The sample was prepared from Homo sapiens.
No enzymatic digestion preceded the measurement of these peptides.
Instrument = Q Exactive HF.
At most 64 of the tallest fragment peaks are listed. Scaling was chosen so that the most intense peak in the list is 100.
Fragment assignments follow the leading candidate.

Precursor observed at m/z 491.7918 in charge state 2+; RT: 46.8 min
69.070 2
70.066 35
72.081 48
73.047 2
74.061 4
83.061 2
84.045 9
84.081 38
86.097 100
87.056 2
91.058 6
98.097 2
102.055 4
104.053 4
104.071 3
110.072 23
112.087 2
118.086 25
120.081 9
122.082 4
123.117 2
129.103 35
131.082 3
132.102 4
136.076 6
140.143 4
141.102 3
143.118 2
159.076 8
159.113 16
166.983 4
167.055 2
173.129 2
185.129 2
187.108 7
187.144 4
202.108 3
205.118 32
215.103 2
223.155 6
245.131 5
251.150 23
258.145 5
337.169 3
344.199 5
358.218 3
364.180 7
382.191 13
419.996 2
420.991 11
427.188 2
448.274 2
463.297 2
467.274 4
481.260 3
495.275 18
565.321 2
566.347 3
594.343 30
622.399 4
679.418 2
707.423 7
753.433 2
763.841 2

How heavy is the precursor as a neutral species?
Applying (m/z − 1.00728) × 2 yields 981.569 Da.

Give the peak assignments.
{"y_1 +V": 118.086, "y_2 +S": 205.118, "b_2 +HL": 251.150, "b_3 +M": 382.191, "b_4 +I": 495.275, "b_5 +V": 594.343, "b_6 +I": 707.423, "y_2-H2O": 187.108, "y_3-H2O": 258.145, "b_3-H2O": 364.180, "a_2": 223.155, "a_5": 566.347, "int AS-CO": 131.082, "int AS": 159.076, "int IA": 185.129, "int LM": 245.131, "int MIV": 344.199, "int LMI": 358.218, "imm. V": 72.081, "imm. L/I": 86.097, "imm. M": 104.053, "imm. H": 110.072}

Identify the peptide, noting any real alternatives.
1) HLMIVIASV - confident

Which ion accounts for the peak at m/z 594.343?
The peak at m/z 594.343 is assigned to b_5, which represents the first 5 residues (HLMIV), charge 1+.

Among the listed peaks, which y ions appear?
y1 and y2.